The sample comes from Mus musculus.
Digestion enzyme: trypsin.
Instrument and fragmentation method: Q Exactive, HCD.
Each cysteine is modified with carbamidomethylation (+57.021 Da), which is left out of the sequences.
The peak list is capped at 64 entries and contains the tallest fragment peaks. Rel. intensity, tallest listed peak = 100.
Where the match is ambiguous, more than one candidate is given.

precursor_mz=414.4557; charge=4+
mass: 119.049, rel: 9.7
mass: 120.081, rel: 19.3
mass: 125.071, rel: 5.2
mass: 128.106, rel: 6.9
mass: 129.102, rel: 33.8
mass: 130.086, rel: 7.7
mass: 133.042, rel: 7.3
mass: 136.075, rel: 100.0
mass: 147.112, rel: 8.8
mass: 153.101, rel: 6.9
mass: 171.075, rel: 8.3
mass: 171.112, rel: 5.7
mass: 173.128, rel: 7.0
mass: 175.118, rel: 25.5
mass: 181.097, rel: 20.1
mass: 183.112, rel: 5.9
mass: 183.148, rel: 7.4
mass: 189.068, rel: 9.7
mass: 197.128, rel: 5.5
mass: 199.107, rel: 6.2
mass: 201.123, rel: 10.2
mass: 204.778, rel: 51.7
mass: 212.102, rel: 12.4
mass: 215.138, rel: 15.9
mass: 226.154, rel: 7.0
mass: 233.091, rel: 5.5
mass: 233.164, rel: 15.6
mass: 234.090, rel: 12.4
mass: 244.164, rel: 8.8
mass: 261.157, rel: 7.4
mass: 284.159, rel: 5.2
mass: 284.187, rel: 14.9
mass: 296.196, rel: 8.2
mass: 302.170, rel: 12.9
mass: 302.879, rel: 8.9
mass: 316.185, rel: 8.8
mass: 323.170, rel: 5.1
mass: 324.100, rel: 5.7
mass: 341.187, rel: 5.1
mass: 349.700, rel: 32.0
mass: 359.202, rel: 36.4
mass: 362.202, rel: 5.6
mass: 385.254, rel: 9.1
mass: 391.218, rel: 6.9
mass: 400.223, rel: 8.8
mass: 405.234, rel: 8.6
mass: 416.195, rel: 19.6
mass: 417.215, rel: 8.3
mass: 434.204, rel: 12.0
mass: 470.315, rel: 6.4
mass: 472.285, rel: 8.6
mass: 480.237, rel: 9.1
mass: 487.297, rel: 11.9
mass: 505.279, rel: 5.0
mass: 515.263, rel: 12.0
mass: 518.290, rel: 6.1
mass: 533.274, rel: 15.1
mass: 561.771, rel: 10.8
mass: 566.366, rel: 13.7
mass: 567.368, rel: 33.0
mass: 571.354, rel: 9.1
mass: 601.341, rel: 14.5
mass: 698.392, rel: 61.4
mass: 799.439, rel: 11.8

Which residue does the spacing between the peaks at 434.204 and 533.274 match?
Gap of 99.070 observed, consistent with residue mass 99.068 for valine (V).

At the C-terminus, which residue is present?
R (arginine).

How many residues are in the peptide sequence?
Length: 14 residues.

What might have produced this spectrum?
KSMSVYCTPNKPSR
Probability correct: 0.99
Not ruled out: none in contention

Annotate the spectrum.
y1 = 175.12, y3 = 359.20, y4 = 487.30, y5 = 601.34, y6 = 698.39, y6^2 = 349.70, y7 = 799.44, y7^2 = 400.22, y8^2 = 480.24, y9^2 = 561.77, b4 = 434.20, b5 = 533.27, y7-H2O^2 = 391.22, b2-NH3 = 199.11, b4-H2O = 416.20, b5-H2O = 515.26, a5 = 505.28, PN internal = 212.10, KP internal = 226.15, YC internal = 324.10, immonium C(cam) = 133.04, immonium Y = 136.08

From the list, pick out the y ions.
y1, y3, y4, y5, y6, y7, y8 and y9.

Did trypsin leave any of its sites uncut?
1, located after K1.

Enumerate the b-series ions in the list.
b4 and b5.

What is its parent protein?
Sarcoplasmic/endoplasmic reticulum calcium ATPase 2 (Atp2a2, O55143), residues 492 to 505.